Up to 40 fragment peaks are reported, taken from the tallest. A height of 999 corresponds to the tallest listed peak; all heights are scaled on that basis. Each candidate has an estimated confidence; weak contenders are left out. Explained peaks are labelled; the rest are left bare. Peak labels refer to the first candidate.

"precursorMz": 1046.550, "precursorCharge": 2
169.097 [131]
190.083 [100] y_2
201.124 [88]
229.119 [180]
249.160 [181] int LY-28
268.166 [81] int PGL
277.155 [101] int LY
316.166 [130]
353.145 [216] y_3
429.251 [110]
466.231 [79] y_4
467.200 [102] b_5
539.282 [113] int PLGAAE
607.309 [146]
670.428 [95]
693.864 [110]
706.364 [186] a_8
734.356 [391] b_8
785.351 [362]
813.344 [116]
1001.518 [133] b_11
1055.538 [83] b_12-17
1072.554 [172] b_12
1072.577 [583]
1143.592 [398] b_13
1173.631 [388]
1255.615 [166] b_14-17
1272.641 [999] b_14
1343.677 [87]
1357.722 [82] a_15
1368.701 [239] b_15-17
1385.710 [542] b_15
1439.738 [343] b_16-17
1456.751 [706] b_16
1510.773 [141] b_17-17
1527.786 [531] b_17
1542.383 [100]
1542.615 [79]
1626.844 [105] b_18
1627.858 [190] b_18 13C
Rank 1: ANSGHPGLPLGAAELAAVLYGN [99%]
Modifications: none
Explained intensity: 70%
Bond coverage: 12 of 21
Protein match: Transketolase (tkt, A0A0B7GWP7)
Precursor neutral mass: 2091.085 Da
Cleavage: one end was not made by the enzyme
Order not fixed by the main ion series: A1-H5, P6-L8, P9-G11, G21-N22

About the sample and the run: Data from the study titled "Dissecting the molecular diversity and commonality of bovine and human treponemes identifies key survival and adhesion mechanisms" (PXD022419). Recorded for this sample: organism: Treponema phagedenis; material: cell pellet. Cleavage enzyme: trypsin. Data acquired on Q Exactive.